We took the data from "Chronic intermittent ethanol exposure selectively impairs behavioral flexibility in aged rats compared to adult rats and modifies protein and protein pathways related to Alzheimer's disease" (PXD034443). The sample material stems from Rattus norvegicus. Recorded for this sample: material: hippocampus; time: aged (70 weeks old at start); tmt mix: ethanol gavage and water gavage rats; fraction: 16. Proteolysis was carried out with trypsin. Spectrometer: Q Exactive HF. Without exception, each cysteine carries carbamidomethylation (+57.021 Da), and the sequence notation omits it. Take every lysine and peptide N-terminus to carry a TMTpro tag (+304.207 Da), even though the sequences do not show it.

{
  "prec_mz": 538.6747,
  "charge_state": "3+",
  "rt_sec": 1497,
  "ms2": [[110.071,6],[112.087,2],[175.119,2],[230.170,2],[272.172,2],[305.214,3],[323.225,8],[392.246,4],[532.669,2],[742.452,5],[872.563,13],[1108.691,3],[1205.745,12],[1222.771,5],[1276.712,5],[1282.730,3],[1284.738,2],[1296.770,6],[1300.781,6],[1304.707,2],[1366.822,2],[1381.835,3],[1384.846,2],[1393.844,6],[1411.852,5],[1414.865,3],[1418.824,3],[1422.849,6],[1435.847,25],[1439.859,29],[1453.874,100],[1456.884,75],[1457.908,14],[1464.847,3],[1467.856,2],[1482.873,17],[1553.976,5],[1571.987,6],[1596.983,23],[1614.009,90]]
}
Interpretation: SPPRPAKPR
Confidence: highly likely, 90%
Also possible: none close
Chemical formula: C60[13C]14H126N18[15N]4O17
Calculated mass: 1613.0022 Da
Matched intensity: 28%
Cleavages seen: 4 of 8
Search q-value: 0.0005
Precursor neutral mass: 1613.002 Da
Matched peaks:
| m/z | ion |
|---|---|
| 112.087 | Imm-R-NH3 |
| 175.119 | y1 |
| 272.172 | y2 |
| 305.214 | tag ion |
| 392.246 | b1 |
| 532.669 | precursor-H2O³⁺ |
| 742.452 | b4 |
| 872.563 | y5 |
| 1108.691 | y7-NH3 |
| 1205.745 | y8-NH3 |
| 1222.771 | y8 |
| 1614.009 | precursor |